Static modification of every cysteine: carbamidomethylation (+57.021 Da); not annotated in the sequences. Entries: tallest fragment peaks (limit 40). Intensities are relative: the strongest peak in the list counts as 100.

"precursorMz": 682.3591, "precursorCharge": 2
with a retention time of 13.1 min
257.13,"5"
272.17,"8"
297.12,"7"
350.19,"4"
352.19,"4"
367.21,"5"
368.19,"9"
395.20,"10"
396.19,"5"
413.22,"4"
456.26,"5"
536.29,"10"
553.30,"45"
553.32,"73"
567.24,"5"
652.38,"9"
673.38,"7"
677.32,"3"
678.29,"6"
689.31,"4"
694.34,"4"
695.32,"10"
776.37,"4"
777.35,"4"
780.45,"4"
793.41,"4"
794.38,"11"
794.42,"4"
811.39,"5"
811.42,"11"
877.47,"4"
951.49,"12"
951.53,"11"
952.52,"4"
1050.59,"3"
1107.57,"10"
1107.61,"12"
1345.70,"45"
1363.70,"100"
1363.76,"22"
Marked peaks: 272.17 y2 +PR, 456.26 y4 +PS, 553.32 y5 +P, 652.38 y6 +V, 780.45 y7 +Q, 951.49 y9 +GN, 1050.59 y10 +V, 1107.57 y11 +G, 257.13 b2 +QQ, 413.22 b4 +GV, 811.42 b8, 536.29 y5-NH3, 877.47 y8-NH3, 297.12 b3-NH3, 395.20 b4-H2O, 396.19 b4-NH3, 567.24 b6-NH3, 694.34 b7-H2O, 695.32 b7-NH3, 793.41 b8-H2O, 794.38 b8-NH3
Proposed peptides:
1. QQGVGNQVPPSPR, 0.99
Modified residues: none; Theoretical neutral mass: 1362.7004 Da; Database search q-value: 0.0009; Precursor neutral mass: 1362.704 Da

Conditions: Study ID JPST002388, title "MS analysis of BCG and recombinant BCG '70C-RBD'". Recorded for this sample: organism: Mycobacterium bovis BCG; medium: Sauton medium; extract: SDS-PAGE gel band, in-gel trypsin digest. Peptides were generated by digestion with trypsin. What were the spectra measured on? TripleTOF 5600.